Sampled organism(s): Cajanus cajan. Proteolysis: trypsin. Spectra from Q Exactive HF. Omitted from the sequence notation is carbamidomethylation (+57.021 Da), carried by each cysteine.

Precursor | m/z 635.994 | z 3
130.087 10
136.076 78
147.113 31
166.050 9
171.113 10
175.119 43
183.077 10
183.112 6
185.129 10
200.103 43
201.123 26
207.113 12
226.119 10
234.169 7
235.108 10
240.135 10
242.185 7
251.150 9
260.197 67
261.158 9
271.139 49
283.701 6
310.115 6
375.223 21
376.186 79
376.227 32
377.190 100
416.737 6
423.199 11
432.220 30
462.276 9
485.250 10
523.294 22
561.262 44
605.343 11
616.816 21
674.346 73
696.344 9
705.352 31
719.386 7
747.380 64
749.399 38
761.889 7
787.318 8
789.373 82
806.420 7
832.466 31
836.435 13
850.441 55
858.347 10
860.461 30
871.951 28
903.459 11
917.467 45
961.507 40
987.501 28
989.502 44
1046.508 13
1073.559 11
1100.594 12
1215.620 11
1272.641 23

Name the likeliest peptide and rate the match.
1. YAIRENIEKDIEQER | 0.99

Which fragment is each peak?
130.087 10 unknown
136.076 78 imm(Y)
147.113 31 unknown
166.050 9 unknown
171.113 10 unknown
175.119 43 y1
183.077 10 unknown
183.112 6 unknown
185.129 10 int AI
200.103 43 unknown
201.123 26 unknown
207.113 12 a2
226.119 10 unknown
234.169 7 unknown
235.108 10 b2
240.135 10 unknown
242.185 7 unknown
251.150 9 unknown
260.197 67 unknown
261.158 9 unknown
271.139 49 unknown
283.701 6 unknown
310.115 6 unknown
375.223 21 unknown
376.186 79 unknown
376.227 32 unknown
377.190 100 unknown
416.737 6 unknown
423.199 11 unknown
432.220 30 y3
462.276 9 unknown
485.250 10 unknown
523.294 22 unknown
561.262 44 y4
605.343 11 unknown
616.816 21 b10 2+
674.346 73 y5
696.344 9 unknown
705.352 31 unknown
719.386 7 a6
747.380 64 b6
749.399 38 unknown
761.889 7 unknown
787.318 8 unknown
789.373 82 y6
806.420 7 unknown
832.466 31 a7
836.435 13 y13 2+
850.441 55 unknown
858.347 10 unknown
860.461 30 b7
871.951 28 y14 2+
903.459 11 unknown
917.467 45 y7
961.507 40 a8
987.501 28 unknown
989.502 44 b8
1046.508 13 y8
1073.559 11 unknown
1100.594 12 unknown
1215.620 11 unknown
1272.641 23 unknown

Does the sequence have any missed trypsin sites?
2, after R4 and K9.

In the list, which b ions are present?
b2, b6, b7, b8 and b10.

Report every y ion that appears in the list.
y1, y3, y4, y5, y6, y7, y8, y13 and y14.

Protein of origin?
Cell division cycle protein 48 isogeny (KK1_026297, A0A151SAM1), residues 701 to 715.